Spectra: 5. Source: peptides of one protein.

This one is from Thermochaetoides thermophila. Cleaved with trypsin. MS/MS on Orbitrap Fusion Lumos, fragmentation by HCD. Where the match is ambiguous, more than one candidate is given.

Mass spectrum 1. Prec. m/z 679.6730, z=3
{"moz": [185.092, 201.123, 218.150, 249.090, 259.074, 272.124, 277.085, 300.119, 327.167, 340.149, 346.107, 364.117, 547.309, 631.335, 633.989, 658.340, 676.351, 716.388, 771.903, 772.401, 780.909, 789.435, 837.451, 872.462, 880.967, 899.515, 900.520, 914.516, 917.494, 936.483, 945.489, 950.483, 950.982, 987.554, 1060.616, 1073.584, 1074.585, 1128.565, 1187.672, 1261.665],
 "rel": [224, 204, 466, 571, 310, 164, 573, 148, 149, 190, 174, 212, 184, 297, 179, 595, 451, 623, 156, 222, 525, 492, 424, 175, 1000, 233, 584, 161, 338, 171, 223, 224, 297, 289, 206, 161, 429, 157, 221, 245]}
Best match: M[Oxidation]ESLEGLTDKQIEETVAK
Match confidence: 99%
Other candidates: none close
Peak annotations: 218.150 [y2+]; 547.309 [y5+]; 676.351 [y6+]; 789.435 [y7+]; 917.494 [y8+]; 1261.665 [y11+]; 631.335 [y11++]; 716.388 [y13++]; 780.909 [y14++]; 837.451 [y15++]; 880.967 [y16++]; 945.489 [y17++]; 277.085 [b2+]; 364.117 [b3+]; 201.123 [y2-NH3+]; 658.340 [y6-H2O+]; 772.401 [y7-NH3+]; 771.903 [y14-H2O++]; 872.462 [y16-NH3++]; 936.483 [y17-H2O++]; 259.074 [b2-H2O+]; 300.119 [b3-CH4SO+]; 346.107 [b3-H2O+]; 249.090 [a2+]

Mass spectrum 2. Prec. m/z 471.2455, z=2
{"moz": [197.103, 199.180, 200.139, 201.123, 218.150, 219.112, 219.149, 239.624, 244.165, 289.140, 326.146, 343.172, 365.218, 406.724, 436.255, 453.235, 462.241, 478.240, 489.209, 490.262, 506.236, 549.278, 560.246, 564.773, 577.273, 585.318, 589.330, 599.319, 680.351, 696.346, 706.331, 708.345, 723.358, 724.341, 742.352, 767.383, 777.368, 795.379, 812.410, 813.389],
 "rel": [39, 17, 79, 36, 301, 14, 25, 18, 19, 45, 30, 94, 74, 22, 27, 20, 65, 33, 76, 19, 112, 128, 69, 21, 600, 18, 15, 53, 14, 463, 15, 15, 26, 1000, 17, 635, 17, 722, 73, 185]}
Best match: [Acetyl]-SGRYAFAK
Match confidence: 99%
Other candidates: none close
Peak annotations: 218.150 [y2+]; 365.218 [y3+]; 436.255 [y4+]; 599.319 [y5+]; 406.724 [y7++]; 343.172 [b3+]; 506.236 [b4+]; 577.273 [b5+]; 289.140 [b5++]; 724.341 [b6+]; 795.379 [b7+]; 200.139 [y2-H2O+]; 201.123 [y2-NH3+]; 326.146 [b3-NH3+]; 489.209 [b4-NH3+]; 560.246 [b5-NH3+]; 706.331 [b6-H2O+]; 777.368 [b7-H2O+]; 478.240 [a4+]; 549.278 [a5+]; 696.346 [a6+]; 767.383 [a7+]; 462.241 [prec-H2O++]; 219.112 [internal-AF]

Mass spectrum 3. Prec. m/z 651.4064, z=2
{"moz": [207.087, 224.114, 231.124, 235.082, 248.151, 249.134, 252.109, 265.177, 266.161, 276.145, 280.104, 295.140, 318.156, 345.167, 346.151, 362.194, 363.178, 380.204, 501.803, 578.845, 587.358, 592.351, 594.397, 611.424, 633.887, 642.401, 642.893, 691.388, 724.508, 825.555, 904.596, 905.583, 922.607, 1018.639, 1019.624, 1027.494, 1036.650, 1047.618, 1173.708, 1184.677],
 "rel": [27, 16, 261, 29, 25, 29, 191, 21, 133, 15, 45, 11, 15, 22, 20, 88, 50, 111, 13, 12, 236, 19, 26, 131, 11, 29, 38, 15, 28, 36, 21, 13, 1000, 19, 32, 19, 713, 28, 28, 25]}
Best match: KHNPTIPILLR
Match confidence: 99%
Other candidates: none close
Peak annotations: 611.424 [y5+]; 724.508 [y6+]; 825.555 [y7+]; 922.607 [y8+]; 1036.650 [y9+]; 1173.708 [y10+]; 587.358 [y10++]; 266.161 [b2+]; 380.204 [b3+]; 691.388 [b6+]; 594.397 [y5-NH3+]; 904.596 [y8-H2O+]; 905.583 [y8-NH3+]; 1018.639 [y9-H2O+]; 1019.624 [y9-NH3+]; 578.845 [y10-NH3++]; 248.151 [b2-H2O+]; 249.134 [b2-NH3+]; 362.194 [b3-H2O+]; 363.178 [b3-NH3+]; 642.401 [prec-H2O++]; 642.893 [prec-NH3++]; 224.114 [internal-HN-CO]; 252.109 [internal-HN]

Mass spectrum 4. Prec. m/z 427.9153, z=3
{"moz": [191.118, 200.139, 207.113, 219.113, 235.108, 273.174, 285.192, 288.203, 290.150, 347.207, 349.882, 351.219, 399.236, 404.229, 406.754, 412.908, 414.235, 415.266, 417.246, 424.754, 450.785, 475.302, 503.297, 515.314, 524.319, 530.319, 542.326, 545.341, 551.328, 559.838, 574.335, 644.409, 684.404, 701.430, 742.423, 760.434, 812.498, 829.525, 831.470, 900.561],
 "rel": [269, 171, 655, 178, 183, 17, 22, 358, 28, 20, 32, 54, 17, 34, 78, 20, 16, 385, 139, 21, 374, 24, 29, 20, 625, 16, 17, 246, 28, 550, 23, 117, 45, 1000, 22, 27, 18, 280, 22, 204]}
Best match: YAFAKGVKELR
Match confidence: 99%
Other candidates: none close
Peak annotations: 288.203 [y2+]; 417.246 [y3+]; 545.341 [y4+]; 273.174 [y4++]; 644.409 [y5+]; 701.430 [y6+]; 351.219 [y6++]; 829.525 [y7+]; 415.266 [y7++]; 900.561 [y8+]; 450.785 [y8++]; 524.319 [y9++]; 349.882 [y9+++]; 559.838 [y10++]; 235.108 [b2+]; 399.236 [y3-H2O+]; 684.404 [y6-NH3+]; 812.498 [y7-NH3+]; 406.754 [y7-NH3++]; 515.314 [y9-H2O++]; 551.328 [y10-NH3++]; 207.113 [a2+]; 191.118 [internal-AF-CO]; 200.139 [internal-AK]; 219.113 [internal-AF]; 285.192 [internal-KGV]; 290.150 [internal-AFA]; 347.207 [internal-FAK]; 404.229 [internal-FAKG]; 414.235 [internal-GVKE]

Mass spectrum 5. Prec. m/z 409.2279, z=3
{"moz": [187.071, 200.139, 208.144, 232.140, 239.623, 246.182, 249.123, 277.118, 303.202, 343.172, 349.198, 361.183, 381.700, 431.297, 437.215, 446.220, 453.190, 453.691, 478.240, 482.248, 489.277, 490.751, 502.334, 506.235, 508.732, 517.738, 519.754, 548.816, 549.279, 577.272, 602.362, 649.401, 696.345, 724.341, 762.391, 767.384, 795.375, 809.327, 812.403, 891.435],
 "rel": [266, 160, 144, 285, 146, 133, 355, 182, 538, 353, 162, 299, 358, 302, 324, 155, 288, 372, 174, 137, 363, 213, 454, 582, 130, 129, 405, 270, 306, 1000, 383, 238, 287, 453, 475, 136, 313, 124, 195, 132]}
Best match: [Acetyl]-SGRYAFAKGVK
Match confidence: 99%
Other candidates: none close
Peak annotations: 246.182 [y2+]; 303.202 [y3+]; 431.297 [y4+]; 502.334 [y5+]; 649.401 [y6+]; 548.816 [y10++]; 187.071 [b2+]; 343.172 [b3+]; 506.235 [b4+]; 577.272 [b5+]; 724.341 [b6+]; 795.375 [b7+]; 490.751 [b9++]; 478.240 [a4+]; 549.279 [a5+]; 696.345 [a6+]; 767.384 [a7+]; 200.139 [internal-AK]

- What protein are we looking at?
  NADH dehydrogenase-like protein (CTHT_0014320, G0S1P3, Chaetomium thermophilum).

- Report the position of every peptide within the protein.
  SGRYAFAK (2-9), SGRYAFAKGVK (2-12), YAFAKGVKELR (5-15), KHNPTIPILLR (41-51), MESLEGLTDKQIEETVAK (72-89).

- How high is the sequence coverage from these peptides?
  43 of 96 amino acid residues (45%).